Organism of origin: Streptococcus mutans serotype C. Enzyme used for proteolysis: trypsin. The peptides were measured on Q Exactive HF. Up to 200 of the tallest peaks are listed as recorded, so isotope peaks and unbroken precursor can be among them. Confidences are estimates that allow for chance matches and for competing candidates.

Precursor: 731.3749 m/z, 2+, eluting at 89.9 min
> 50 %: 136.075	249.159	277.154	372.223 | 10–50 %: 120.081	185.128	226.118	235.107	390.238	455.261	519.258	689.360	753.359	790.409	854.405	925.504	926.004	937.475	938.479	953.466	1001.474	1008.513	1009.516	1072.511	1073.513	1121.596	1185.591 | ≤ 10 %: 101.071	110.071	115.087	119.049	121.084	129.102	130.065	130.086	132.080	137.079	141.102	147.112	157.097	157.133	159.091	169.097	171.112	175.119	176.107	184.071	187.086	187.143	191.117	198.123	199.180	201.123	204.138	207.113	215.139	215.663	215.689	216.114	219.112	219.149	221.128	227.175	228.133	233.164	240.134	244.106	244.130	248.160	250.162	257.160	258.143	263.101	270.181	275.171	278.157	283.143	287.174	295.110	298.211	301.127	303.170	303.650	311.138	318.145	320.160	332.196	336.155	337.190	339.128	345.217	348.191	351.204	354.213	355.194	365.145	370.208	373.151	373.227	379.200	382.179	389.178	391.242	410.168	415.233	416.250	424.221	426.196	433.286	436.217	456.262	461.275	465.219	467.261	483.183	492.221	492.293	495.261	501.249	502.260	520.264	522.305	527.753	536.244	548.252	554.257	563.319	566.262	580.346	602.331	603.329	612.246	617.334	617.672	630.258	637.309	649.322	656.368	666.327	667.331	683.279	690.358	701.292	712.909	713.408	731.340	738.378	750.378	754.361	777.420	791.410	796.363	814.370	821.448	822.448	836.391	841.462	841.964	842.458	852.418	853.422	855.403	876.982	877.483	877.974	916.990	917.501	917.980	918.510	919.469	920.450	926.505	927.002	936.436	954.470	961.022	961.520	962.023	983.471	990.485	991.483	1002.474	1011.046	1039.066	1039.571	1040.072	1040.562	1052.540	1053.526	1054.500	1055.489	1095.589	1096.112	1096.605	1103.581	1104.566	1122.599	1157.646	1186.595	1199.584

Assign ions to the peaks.
147.11 = y(1) +K; 275.17 = y(2) +Q; 372.22 = y(3) +P; 519.26 = y(4) +M[Oxidation]; 666.33 = y(5) +F; 753.36 = y(6) +S; 854.41 = y(7) +T; 1001.47 = y(8) +F; 1072.51 = y(9) +A; 1185.59 = y(10) +L; 277.15 = b(2) +YL; 390.24 = b(3) +L; 461.28 = b(4) +A; 129.10 = y(1)-H2O; 130.09 = y(1)-NH3; 257.16 = y(2)-H2O; 258.14 = y(2)-NH3; 354.21 = y(3)-H2O; 355.19 = y(3)-NH3; 455.26 = y(4)-CH4SO; 501.25 = y(4)-H2O; 602.33 = y(5)-CH4SO; 689.36 = y(6)-CH4SO; 790.41 = y(7)-CH4SO; 836.39 = y(7)-H2O; 937.48 = y(8)-CH4SO; 983.47 = y(8)-H2O; 1008.51 = y(9)-CH4SO; 1054.50 = y(9)-H2O; 1055.49 = y(9)-NH3; 527.75 = y(9)-H2O++; 1121.60 = y(10)-CH4SO; 249.16 = a(2); 157.13 = internal LA-CO; 185.13 = internal LA; 191.12 = internal AF-CO; 198.12 = internal PQ-CO; 199.18 = internal LL-CO; 207.11 = internal SF-CO; 219.11 = internal AF; 226.12 = internal PQ; 227.18 = internal LL; 235.11 = internal SF; 295.11 = internal FM[Oxidation]; 298.21 = internal LLA; 318.15 = internal FTS-H2O; 320.16 = internal AFT; 332.20 = internal LAF; 336.16 = internal FTS; 373.15 = internal M[Oxidation]PQ; 101.07 = immonium Q; 120.08 = immonium F; 136.08 = immonium Y; 121.08 = immonium F 13C; 137.08 = immonium Y 13C; 250.16 = a(2) 13C; 278.16 = b(2) 13C; 373.23 = y(3) 13C; 391.24 = b(3) 13C; 456.26 = y(4)-CH4SO 13C; 520.26 = y(4) 13C; 603.33 = y(5)-CH4SO 13C; 667.33 = y(5) 13C; 690.36 = y(6)-CH4SO 13C; 754.36 = y(6) 13C; 791.41 = y(7)-CH4SO 13C; 855.40 = y(7) 13C; 938.48 = y(8)-CH4SO 13C; 1002.47 = y(8) 13C; 1009.52 = y(9)-CH4SO 13C; 1073.51 = y(9) 13C; 1122.60 = y(10)-CH4SO 13C; 1186.60 = y(10) 13C

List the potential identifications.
{"YLLAFTSFM[Oxidation]PQK": "99%"}